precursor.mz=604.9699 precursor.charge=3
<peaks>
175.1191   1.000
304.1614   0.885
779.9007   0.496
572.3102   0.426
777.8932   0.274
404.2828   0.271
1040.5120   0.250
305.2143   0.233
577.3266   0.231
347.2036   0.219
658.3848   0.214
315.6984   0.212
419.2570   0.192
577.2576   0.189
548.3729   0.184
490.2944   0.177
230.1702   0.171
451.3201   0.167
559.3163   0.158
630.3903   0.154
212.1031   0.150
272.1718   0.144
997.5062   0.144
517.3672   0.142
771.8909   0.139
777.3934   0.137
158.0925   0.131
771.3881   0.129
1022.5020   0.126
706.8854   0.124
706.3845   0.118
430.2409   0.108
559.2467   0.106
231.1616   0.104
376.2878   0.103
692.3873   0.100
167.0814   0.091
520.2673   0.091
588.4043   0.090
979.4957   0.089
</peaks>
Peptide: [TMTpro]-NAS[Phospho]VPNLRGSEER
Certainty: likely
Competing matches: [TMTpro]-NASVPNLRGS[Phospho]EER, long shot
Positional isomers that this scan does not fully resolve.
Source protein: Mitochondrial fission regulator 1-like (Mtfr1l, Q9CWE0); Location: 98-110; Species: Mus musculus
Peak labels (best match):
158.0925	y1-NH3
175.1191	y1
212.1031	int. PN
304.1614	y2
305.2143	intact tag
419.2570	b1
490.2944	b2
520.2673	y9-H2O 2+
559.2467	y5-H2O
559.3163	b3-H3PO4
572.3102	precursor-H3PO4 3+
577.2576	y5
658.3848	b4-H3PO4
706.3845	b11-H3PO4 2+
706.8854	b11-H3PO4 2+ iso1
1040.5120	y9-NH3

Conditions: Taxon: Mus musculus. The proteins were cleaved with trypsin. Instrument: Q Exactive HF; fragmentation: HCD.